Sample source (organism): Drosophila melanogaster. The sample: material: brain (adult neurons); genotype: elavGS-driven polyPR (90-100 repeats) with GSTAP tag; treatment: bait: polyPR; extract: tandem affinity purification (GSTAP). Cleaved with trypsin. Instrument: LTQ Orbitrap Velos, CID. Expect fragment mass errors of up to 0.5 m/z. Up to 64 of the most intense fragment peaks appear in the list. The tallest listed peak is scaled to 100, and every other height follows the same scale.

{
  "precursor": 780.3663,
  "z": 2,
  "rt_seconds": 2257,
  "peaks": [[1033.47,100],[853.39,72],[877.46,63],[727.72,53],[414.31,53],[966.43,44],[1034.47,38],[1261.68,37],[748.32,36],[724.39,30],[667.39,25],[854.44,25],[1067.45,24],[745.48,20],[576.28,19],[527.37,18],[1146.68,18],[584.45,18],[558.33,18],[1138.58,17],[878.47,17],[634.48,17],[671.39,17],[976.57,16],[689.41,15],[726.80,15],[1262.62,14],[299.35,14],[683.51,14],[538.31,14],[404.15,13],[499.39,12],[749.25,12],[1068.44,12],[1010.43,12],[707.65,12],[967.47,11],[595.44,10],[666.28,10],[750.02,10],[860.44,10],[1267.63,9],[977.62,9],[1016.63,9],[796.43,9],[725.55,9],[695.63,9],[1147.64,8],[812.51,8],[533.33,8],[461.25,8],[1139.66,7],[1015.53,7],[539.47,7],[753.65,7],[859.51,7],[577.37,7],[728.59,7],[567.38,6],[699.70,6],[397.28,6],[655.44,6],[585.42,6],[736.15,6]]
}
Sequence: (+57.02)-LQDIGVENTEDNR, 70%
Fragment matches: 299.35 b2, 397.28 b3-NH3, 404.15 y3, 414.31 b3, 499.39 a4, 527.37 b4, 533.33 y4, 567.38 b5-NH3, 584.45 b5, 585.42 b5 13C, 634.48 y5, 655.44 a6, 683.51 b6, 695.63 y12++, 748.32 y6, 749.25 y6 13C, 812.51 b7, 859.51 y7-H2O, 860.44 y7-NH3, 877.46 y7, 878.47 y7 13C, 976.57 y8, 977.62 y8 13C, 1015.53 y9-H2O, 1033.47 y9, 1034.47 y9 13C, 1138.58 b10-H2O, 1146.68 y10, 1147.64 y10 13C, 1261.68 y11, 1262.62 y11 13C